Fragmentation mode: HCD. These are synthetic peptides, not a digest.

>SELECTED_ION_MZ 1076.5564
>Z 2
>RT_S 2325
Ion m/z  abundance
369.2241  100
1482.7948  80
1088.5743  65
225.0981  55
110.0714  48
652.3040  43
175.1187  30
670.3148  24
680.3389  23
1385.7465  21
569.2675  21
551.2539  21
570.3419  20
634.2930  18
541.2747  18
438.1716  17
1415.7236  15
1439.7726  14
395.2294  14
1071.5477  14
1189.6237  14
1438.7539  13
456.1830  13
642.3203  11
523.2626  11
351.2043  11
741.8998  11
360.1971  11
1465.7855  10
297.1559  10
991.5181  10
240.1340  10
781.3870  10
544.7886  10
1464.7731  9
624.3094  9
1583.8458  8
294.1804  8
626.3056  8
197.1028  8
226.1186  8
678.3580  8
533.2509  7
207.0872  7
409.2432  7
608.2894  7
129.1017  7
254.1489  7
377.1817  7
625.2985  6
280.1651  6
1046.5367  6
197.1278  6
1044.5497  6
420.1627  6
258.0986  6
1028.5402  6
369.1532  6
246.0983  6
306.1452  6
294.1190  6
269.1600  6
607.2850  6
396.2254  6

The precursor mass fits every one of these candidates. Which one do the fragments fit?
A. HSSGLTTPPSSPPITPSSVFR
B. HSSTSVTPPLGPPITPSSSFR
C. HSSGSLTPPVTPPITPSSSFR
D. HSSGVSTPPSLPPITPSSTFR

Select C (HSSGSLTPPVTPPITPSSSFR). Looking at matched b and y ions, we get 5 for A, 8 for B, 16 for C and 3 for D.

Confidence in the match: 99%
Marked peaks: 175.1187 (y1) | 680.3389 (y6) | 781.3870 (y7) | 991.5181 (y9) | 1088.5743 (y10) | 544.7886 (y10^2) | 1189.6237 (y11) | 1385.7465 (y13) | 1482.7948 (y14) | 741.8998 (y14^2) | 1583.8458 (y15) | 225.0981 (b2) | 369.1532 (b4) | 456.1830 (b5) | 569.2675 (b6) | 670.3148 (b7) | 1071.5477 (y10-NH3) | 1464.7731 (y14-H2O) | 1465.7855 (y14-NH3) | 207.0872 (b2-H2O) | 294.1190 (b3-H2O) | 438.1716 (b5-H2O) | 551.2539 (b6-H2O) | 652.3040 (b7-H2O) | 1046.5367 (b11-H2O) | 197.1028 (a2) | 541.2747 (a6) | 642.3203 (a7) | 197.1278 (int(PV)) | 294.1804 (int(PPV)) | 395.2294 (int(TPPV)) | 409.2432 (int(LTPP)) | 110.0714 (immonium H)